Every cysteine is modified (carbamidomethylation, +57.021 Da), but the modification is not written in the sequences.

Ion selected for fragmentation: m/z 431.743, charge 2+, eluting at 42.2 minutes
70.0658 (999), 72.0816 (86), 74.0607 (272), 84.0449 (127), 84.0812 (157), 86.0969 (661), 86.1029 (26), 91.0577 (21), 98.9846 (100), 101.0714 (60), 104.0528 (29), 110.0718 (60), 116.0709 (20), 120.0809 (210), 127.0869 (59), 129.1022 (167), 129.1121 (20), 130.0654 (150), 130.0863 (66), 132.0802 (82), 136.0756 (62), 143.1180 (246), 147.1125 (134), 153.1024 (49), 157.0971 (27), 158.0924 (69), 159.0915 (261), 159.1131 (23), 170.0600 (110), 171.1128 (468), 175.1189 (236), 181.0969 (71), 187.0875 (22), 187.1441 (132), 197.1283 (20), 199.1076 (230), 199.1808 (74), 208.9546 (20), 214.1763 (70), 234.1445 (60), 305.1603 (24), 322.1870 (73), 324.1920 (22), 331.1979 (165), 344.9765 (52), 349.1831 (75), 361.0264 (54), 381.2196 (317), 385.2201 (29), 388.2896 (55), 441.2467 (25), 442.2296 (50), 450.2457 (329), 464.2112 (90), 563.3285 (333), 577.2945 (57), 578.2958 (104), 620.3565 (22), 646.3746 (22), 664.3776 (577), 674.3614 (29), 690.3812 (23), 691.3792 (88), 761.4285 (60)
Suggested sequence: TPTIQFR, 99%
Elemental formula: C39H63N11O11; Backbone bonds with an ion: 6 of 6; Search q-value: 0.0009; Measured neutral mass: 861.471 Da
Interpreted peaks:
70.07,imm(P)
74.06,a1
84.04,imm(Q-NH3)
86.10,imm(L/I)
101.07,imm(Q)
120.08,imm(F)
129.11,imm(R)
158.09,y1-NH3
171.11,a2
175.12,y1
181.10,b2-H2O
199.11,b2
305.16,y2-NH3
322.19,y2
381.22,y6^2
450.25,y3
563.33,y4
664.38,y5
761.43,y6

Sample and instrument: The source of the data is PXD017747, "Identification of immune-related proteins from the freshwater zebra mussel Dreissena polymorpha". The analysed material came from Dreissena polymorpha. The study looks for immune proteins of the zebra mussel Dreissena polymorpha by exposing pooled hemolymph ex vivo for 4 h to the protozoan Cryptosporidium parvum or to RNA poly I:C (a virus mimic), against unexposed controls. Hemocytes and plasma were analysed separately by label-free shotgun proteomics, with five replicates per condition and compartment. The protein sample was treated with trypsin for digestion. Note that the instrument was Q Exactive HF.